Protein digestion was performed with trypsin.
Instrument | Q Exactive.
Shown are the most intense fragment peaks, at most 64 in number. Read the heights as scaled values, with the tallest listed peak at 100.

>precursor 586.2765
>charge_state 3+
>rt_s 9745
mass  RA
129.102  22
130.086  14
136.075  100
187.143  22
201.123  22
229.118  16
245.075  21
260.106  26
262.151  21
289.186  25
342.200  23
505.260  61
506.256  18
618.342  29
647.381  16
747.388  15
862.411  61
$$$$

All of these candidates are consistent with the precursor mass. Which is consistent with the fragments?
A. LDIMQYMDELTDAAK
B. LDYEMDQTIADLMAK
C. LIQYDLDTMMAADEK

A - LDIMQYMDELTDAAK. Totals of matched b and y ions: 7 for A, 1 for B and 0 for C.

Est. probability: 0.99
Assignments: {"y3": 289.186, "y5": 505.260, "y6": 618.342, "y7": 747.388, "y8": 862.411, "b2": 229.118, "b3": 342.200, "y1-H2O": 129.102, "y1-NH3": 130.086, "a2": 201.123, "DE internal": 245.075, "MQ internal": 260.106, "imm(Y)": 136.075}